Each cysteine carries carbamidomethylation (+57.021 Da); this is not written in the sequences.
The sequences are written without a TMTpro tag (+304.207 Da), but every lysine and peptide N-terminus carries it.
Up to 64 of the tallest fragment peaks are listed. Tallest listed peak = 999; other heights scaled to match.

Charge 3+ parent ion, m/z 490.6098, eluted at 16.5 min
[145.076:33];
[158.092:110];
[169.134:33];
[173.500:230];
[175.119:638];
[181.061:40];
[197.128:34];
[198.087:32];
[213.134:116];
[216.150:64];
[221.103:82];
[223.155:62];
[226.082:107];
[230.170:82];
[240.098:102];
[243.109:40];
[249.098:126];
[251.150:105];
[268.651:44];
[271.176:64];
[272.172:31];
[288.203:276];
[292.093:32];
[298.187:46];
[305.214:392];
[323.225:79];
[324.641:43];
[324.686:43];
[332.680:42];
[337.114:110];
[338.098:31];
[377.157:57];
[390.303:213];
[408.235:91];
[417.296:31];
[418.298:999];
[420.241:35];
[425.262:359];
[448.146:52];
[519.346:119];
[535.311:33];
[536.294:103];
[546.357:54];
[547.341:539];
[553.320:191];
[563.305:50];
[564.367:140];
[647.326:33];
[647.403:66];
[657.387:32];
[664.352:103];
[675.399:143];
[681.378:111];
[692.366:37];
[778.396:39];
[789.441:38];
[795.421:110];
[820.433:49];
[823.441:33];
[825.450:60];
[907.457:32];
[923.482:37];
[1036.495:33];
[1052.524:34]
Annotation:
175.119: y1
288.203: y2
425.262: y3
213.134: y3^2
553.320: y4
681.378: y5
795.421: y6
923.482: y7
1052.524: y8
418.298: b1
547.341: b2
675.399: b3
789.441: b4
158.092: y1-NH3
271.176: y2-NH3
408.235: y3-NH3
535.311: y4-H2O
536.294: y4-NH3
268.651: y4-NH3^2
664.352: y5-NH3
332.680: y5-NH3^2
778.396: y6-NH3
657.387: b3-H2O
390.303: a1
519.346: a2
647.403: a3
223.155: internal HL-CO
243.109: internal QN
251.150: internal HL
305.214: cleaved tag
Best hit: LEQNQQHLR
P(correct): 99%
Could also be: none
Modifications: only the fixed ones; Formula: C56[13C]7H105N19[15N]2O19; Monoisotopic mass: 1468.8071 Da; Mass error: +0.3 ppm; Bonds covered: 8 of 8; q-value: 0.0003; Protein match: Lys-63-specific deubiquitinase BRCC36 (Brcc3, B2RYM5); Location: 266-274; Organism: Rattus norvegicus; Observed mass: 1468.808 Da; Order not shown by the fragments: none

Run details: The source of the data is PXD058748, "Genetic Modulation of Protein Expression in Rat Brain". organism=Rattus norvegicus. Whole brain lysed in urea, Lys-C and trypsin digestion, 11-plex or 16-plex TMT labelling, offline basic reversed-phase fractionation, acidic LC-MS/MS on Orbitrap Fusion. The digesting enzyme was trypsin. For these measurements the instrument was Orbitrap Fusion and fragmentation was done by HCD.